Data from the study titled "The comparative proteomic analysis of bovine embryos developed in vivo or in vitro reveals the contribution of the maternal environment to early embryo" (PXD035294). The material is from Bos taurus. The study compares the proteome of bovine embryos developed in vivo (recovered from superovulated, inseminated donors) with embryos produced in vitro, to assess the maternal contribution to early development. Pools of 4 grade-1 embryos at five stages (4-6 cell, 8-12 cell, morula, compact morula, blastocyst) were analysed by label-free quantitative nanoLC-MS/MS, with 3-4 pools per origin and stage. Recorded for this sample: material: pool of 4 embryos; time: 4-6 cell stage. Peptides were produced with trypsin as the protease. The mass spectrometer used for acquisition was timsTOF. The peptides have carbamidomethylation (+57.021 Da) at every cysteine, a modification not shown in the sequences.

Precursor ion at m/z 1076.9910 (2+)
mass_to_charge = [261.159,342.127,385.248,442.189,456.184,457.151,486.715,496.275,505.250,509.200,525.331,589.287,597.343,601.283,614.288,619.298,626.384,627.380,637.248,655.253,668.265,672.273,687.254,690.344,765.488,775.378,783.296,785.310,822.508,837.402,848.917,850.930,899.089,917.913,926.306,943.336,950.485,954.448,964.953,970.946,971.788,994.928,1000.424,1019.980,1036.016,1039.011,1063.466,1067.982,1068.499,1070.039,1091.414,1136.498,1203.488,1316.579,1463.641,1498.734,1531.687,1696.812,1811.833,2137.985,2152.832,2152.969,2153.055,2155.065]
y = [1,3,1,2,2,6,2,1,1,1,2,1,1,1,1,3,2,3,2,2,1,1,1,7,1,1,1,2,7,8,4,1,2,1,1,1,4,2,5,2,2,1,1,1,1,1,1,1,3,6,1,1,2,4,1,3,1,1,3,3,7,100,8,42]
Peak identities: 505.250 y4+, 619.298 y5+ +N, 690.344 y6+ +A, 837.402 y7+ +F, 950.485 y8+ +L, 1498.734 y12+, 1696.812 y14+ +PT, 848.917 y14++, 1811.833 y15+ +D, 970.946 y16++ +E, 342.127 b3+ +DPE, 457.151 b4+ +D, 655.253 b6+ +PT, 943.336 b8+ +QC, 1203.488 b10+ +FL, 1316.579 b11+ +L, 1463.641 b12+ +F, 601.283 y5-H2O+, 637.248 b6-H2O+, 926.306 b8-NH3+, 1067.982 precursor-H2O++, 2152.969 precursor+, 442.189 int(DPTQ)
Sequence: DPEDPTQCFLLFANQTEK
Estimated confidence: confident
Mods: only the fixed ones; Molecular formula: C94H141N23O33S; Calculated mass: 2151.9783 Da; Precursor mass error: -5.0 ppm; Share of listed intensity explained: 56%; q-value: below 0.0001; Protein's organism: Bos taurus; Precursor neutral mass: 2151.967 Da; Residues the ladder does not order: D1-P2, P5-T6, Q7-C8, F9-L10, Q15-K18